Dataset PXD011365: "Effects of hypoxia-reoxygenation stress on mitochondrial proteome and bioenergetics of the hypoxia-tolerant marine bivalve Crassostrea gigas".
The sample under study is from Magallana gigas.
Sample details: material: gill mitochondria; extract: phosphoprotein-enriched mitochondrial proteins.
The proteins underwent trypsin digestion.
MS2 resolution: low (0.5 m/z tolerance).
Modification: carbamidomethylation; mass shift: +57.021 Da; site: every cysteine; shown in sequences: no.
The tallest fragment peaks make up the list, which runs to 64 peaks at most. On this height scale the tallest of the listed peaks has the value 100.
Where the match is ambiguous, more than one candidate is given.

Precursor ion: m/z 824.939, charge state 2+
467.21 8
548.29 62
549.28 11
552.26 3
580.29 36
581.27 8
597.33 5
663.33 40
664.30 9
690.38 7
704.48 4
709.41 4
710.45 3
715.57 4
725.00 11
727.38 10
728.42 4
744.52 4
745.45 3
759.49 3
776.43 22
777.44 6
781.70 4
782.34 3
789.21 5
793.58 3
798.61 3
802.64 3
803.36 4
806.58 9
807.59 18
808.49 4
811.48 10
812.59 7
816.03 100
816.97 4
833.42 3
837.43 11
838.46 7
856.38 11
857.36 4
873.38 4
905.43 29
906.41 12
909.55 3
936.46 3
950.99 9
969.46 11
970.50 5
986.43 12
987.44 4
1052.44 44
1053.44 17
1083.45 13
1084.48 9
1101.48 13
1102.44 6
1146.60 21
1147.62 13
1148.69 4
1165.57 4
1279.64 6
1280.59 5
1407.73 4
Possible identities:
#1 QLQNLFEIDPYLR | 99%
Mods: none | Formula: C76H117N19O22 | Calculated mass: 1647.8621 Da | Explained intensity: 72% | Backbone bonds with an ion: 8 of 12
Explained peaks:
467.21	b4-NH3
548.29	y4
549.28	y4 M+1
580.29	b5-NH3
581.27	b5-NH3 M+1
597.33	b5
663.33	y5
664.30	y5 M+1
704.48	y11++
727.38	b6-NH3
728.42	b6-NH3 M+1
776.43	y6
777.44	y6 M+1
816.03	parent-H2O++
856.38	b7-NH3
857.36	b7-NH3 M+1
873.38	b7
905.43	y7
906.41	y7 M+1
969.46	b8-NH3
970.50	b8-NH3 M+1
986.43	b8
987.44	b8 M+1
1052.44	y8
1053.44	y8 M+1
1083.45	b9-H2O
1101.48	b9
1102.44	b9 M+1
1165.57	y9
1279.64	y10
1280.59	y10 M+1
1407.73	y11